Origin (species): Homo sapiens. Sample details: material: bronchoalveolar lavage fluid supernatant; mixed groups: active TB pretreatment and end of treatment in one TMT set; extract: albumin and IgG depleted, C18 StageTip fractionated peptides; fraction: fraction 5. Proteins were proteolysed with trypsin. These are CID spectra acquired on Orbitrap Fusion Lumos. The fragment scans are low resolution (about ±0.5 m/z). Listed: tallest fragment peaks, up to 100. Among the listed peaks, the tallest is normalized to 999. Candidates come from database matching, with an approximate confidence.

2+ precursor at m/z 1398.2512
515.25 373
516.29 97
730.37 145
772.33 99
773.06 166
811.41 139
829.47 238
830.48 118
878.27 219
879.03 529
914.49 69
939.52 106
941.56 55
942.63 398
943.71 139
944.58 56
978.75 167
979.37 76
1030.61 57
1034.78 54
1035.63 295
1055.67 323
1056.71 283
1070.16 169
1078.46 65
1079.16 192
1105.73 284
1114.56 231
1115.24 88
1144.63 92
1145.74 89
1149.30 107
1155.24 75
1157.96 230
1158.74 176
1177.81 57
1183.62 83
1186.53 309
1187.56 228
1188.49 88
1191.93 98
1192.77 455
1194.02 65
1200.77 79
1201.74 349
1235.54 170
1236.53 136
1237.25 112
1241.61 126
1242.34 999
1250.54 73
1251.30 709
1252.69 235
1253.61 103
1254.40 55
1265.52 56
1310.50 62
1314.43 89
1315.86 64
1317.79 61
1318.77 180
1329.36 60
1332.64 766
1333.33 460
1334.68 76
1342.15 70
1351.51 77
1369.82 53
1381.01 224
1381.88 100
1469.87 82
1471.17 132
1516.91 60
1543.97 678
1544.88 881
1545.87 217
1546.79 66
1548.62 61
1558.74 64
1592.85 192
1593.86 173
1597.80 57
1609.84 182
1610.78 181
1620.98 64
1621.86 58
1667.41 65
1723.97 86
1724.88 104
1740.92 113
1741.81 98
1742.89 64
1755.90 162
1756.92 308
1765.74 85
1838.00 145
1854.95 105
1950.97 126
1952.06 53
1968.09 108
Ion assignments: 1252.69 [y12+]; 1609.84 [y13+ +K(+229.16)]; 1740.92 [y14+ +M]; 515.25 [b3+ +(+229.16)-AVD]; 730.37 [b5+ +QS]; 829.47 [b6+ +V]; 942.63 [b7+ +L]; 1055.67 [b8+ +L]; 1186.53 [b9+ +M]; 1543.97 [b10+ +K(+229.16)]; 1755.90 [b12+ +PD]; 978.75 [b14++ +AE]; 1235.54 [y12-NH3+]; 1592.85 [y13-NH3+]; 811.41 [b6-H2O+]; 914.49 [a7+]; 516.29 [b3+ iso1]; 830.48 [b6+ iso1]; 943.71 [b7+ iso1]; 1187.56 [b9+ iso1]; 1236.53 [y12-NH3+ iso1]; 1253.61 [y12+ iso1]; 1593.86 [y13-NH3+ iso1]; 1610.78 [y13+ iso1]; 1741.81 [y14+ iso1]
Proposed peptide: (+229.16)-AVDQSVLLMK(+229.16)PDAELSASSVYN
Match probability: 0.99
Modifications: a TMT 6/10/11-plex tag on the N-terminus and a TMT 6/10/11-plex tag on K10; Elemental formula: C117[13C]8H205N27[15N]2O40S; Calculated monoisotopic mass: 2794.4828 Da; Mass error: +1.8 ppm; Explained intensity: 29%; Protein: Alpha-2-macroglobulin (A2M, P01023); Residues: 599-620; Species: Homo sapiens; Peptide ends: one end was not made by the enzyme; Stretches of unproven order: A1-D3, Q4-S5, P11-D12, A13-E14, L15-N22